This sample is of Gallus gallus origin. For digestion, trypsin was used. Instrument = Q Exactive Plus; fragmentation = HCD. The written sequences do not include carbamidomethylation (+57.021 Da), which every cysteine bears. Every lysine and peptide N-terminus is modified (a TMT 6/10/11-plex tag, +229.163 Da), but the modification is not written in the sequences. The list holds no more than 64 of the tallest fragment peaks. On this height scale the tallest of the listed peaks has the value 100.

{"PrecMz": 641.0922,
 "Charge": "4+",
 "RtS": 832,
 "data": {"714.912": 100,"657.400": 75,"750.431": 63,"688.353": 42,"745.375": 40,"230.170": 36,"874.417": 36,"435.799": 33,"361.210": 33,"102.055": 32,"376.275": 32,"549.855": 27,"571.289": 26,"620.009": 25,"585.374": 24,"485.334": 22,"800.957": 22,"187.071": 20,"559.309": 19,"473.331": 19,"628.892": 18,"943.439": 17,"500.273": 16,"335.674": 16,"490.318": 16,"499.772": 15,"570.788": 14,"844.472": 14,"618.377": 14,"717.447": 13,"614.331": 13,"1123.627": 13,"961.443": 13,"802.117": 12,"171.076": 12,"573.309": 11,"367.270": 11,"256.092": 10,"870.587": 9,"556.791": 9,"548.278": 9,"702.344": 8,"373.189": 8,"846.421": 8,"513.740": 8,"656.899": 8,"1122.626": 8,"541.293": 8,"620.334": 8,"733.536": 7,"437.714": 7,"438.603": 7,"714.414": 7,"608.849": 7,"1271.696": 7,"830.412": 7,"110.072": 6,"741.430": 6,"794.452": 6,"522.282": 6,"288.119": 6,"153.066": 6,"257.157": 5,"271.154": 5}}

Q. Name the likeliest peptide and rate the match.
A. MPTEGESTADGSAEVHKK
Confidence: 0.99

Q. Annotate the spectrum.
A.
immonium E	102.055
immonium H	110.072
int EG	187.071
cleaved tag	230.170
int TEG	288.119
b1	361.210
y2^2+	367.270
y1	376.275
y3^2+	435.799
y8^3+	438.603
y4^2+	485.334
y5^2+	549.855
b3	559.309
y6^2+	585.374
y7^2+	628.892
y8^2+	657.400
b4	688.353
y9^2+	714.912
y2	733.536
y10-H2O^2+	741.430
b5	745.375
y10^2+	750.431
y11^2+	800.957
y12^2+	844.472
a6	846.421
y3	870.587
b6	874.417
b7-H2O	943.439
b7	961.443

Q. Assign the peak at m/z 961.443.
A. m/z 961.443 is assigned as b7, that is, the first 7 residues (MPTEGES), charge 1+.

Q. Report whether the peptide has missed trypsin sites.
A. Missed cleavage count: 1; located after K17.

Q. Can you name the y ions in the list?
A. y1, y2, y3, y4, y5, y6, y7, y8, y9, y10, y11 and y12.